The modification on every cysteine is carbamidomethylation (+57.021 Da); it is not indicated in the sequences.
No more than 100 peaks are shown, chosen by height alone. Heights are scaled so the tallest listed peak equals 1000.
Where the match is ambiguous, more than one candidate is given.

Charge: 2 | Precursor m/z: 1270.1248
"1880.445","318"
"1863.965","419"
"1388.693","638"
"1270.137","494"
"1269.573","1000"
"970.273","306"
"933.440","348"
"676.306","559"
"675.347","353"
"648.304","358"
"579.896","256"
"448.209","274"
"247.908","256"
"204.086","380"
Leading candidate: [-17.0265]-QALNEHFQSILQTLEEQVSGER
Certainty: tentative, 60%
Assignments: 1388.693 [y_12], 676.306 [b_6], 1270.137 [precursor++], 1863.965 [y_16], 675.347 [y_6], 933.440 [y_8], 448.209 [y_4]

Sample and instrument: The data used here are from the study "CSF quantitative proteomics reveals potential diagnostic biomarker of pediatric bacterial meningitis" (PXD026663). This sample is of Homo sapiens origin. Conditions of this sample: material: cerebrospinal fluid. Enzyme used for proteolysis: trypsin. The data come from Q Exactive. The software merged each recognised isotope cluster into one peak at charge 1.